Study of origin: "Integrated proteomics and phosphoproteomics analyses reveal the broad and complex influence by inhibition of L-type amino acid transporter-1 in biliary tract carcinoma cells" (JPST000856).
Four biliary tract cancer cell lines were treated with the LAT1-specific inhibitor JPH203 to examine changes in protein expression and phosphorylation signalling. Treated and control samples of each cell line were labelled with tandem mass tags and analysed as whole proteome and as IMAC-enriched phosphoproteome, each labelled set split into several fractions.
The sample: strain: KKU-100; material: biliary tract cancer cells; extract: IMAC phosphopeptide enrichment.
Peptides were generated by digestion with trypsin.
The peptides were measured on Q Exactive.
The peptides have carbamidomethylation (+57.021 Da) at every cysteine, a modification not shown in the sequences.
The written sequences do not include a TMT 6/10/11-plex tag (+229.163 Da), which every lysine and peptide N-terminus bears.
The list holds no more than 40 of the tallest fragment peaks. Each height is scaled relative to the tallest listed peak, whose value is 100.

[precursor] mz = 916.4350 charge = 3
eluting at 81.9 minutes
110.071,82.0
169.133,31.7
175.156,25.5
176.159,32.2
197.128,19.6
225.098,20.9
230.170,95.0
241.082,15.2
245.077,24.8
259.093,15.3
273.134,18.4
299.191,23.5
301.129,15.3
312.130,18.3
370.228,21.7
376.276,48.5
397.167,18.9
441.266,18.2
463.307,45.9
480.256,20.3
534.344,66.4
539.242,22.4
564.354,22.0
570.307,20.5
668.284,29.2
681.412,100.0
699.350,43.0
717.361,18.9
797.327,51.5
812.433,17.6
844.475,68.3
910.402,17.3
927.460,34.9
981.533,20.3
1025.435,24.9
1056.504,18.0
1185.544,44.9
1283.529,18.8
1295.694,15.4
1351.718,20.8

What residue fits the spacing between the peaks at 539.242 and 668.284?
A difference of 129.042 is observed; it matches glutamate (E), residue mass 129.043.

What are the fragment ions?
immonium H (110.071), PV-CO internal (169.133), PV internal (197.128), SH internal (225.098), whole tag (230.170), EE-H2O internal (241.082), DE internal (245.077), EE internal (259.093), HY-CO internal (273.134), HY internal (301.129), SSH internal (312.130), b(2)-H3PO4 (370.228), y(1) (376.276), b(1) (397.167), b(3)-H3PO4 (441.266), y(2) (463.307), y(3) (534.344), b(3) (539.242), b(4)-H3PO4 (570.307), b(4) (668.284), y(4) (681.412), b(5)-H3PO4 (699.350), b(5) (797.327), b(6)-H3PO4 (812.433), y(5) (844.475), b(6) (910.402), b(7)-H3PO4 (927.460), y(6) (981.533), b(7) (1025.435), b(8)-H3PO4 (1056.504), b(9)-H3PO4 (1185.544), b(9) (1283.529), y(10) (1351.718)

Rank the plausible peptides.
S[Phospho]AAEELDEEIPVSSHYFASK
Est. probability: 99%

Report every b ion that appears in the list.
b1, b3, b4, b5, b6, b7 and b9.

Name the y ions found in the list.
y1, y2, y3, y4, y5, y6 and y10.